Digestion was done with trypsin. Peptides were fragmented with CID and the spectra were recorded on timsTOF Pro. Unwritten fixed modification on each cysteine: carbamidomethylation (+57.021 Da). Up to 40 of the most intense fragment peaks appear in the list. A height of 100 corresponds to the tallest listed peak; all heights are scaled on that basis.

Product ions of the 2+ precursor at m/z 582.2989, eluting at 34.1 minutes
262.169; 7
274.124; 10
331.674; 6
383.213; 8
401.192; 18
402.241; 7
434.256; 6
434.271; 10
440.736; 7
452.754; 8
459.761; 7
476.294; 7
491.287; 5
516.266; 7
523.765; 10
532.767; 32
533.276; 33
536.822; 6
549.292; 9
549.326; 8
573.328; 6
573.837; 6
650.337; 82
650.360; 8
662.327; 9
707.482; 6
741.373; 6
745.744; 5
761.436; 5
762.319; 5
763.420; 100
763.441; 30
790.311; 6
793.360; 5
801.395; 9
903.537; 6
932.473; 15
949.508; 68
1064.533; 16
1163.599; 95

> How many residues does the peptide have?
Its length is 9 residues.

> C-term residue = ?
Residue: arginine (R).

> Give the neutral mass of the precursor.
In daltons, 1162.583, from (m/z − 1.00728) × 2.

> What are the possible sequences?
VDWLTDKMR - 99%

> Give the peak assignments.
401.192 b3, 434.256 y3, 523.765 y8-18^2, 532.767 y8^2, 549.292 y4, 650.337 y5, 763.420 y6, 932.473 y7-17, 949.508 y7, 1064.533 y8, 1163.599 precursor

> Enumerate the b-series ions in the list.
b3.

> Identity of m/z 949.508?
The signal at m/z 949.508 corresponds to y7, namely the last 7 residues (WLTDKMR), charge 1+.

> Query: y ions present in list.
y3, y4, y5, y6, y7 and y8.